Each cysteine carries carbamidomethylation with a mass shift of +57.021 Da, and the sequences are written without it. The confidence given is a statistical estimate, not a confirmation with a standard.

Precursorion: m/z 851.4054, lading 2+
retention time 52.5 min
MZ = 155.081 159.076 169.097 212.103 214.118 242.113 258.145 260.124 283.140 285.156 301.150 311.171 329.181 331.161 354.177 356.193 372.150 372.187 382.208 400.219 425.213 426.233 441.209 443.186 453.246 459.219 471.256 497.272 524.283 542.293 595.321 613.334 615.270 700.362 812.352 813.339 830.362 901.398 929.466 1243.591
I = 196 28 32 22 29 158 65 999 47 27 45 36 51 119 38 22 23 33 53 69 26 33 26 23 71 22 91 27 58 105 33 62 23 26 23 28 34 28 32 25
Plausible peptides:
1. SAVAAAAASQTANEQAPGS - confident, 99%
Chemical formula: C68H112N22O29 | Monoisotopic mass: 1700.7966 Da | Explained intensity: 90% | Bond coverage: 12 of 18 | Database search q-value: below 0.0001 | Source protein: Mechanosensitive ion channel family protein (SPO1871, Q5LS97) | Position in protein: 739-757 | Organism: Ruegeria pomeroyi | Precursor neutral mass: 1700.796 Da | Order not fixed by the main ion series: S1-A2, Q10-T11, A12-E14, P17-S19
Assigned peaks:
260.124,y3
331.161,y4
459.219,y5
159.076,b2
258.145,b3
329.181,b4
400.219,b5
471.256,b6
542.293,b7
613.334,b8
700.362,b9
929.466,b11
1243.591,b14
242.113,y3-H2O
441.209,y5-H2O
311.171,b4-H2O
382.208,b5-H2O
453.246,b6-H2O
524.283,b7-H2O
595.321,b8-H2O
155.081,int. PG
169.097,int. AP
214.118,int. AAA
283.140,int. QTA-H2O
285.156,int. AAAA
301.150,int. QTA
354.177,int. QAPG
372.150,int. NEQ
443.186,int. ANEQ

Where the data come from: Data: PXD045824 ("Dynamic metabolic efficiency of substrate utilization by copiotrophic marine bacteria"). Organisms in this study: Alteromonas macleodii and Ruegeria pomeroyi DSS-3. Conditions of this sample: strain: DSS-3; material: cells; medium: glucose + acetate. Digestion: trypsin. For these measurements the instrument was Orbitrap Fusion.